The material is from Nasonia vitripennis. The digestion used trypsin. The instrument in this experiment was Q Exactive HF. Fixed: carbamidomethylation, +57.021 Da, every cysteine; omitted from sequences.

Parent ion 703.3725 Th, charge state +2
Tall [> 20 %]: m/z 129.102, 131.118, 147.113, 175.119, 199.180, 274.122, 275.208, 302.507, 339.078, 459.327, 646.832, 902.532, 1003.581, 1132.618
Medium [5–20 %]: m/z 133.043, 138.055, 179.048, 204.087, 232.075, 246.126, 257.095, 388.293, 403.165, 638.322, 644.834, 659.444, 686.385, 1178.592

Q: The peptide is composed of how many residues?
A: Length: 12 residues.

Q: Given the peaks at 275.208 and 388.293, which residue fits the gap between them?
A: Peak-to-peak difference 113.085; matches leucine or isoleucine (L/I), residue mass 113.084.

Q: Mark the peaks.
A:
147.113  y1
275.208  y2
388.293  y3
459.327  y4
659.444  y6
902.532  y8
1003.581  y9
1132.618  y10
646.832  y11^2
274.122  b2
403.165  b3
129.102  y1-18
638.322  y11-17^2
246.126  a2
133.043  C(cam) immonium

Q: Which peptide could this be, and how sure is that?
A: LCETNETVAIKK
Probability correct: 0.99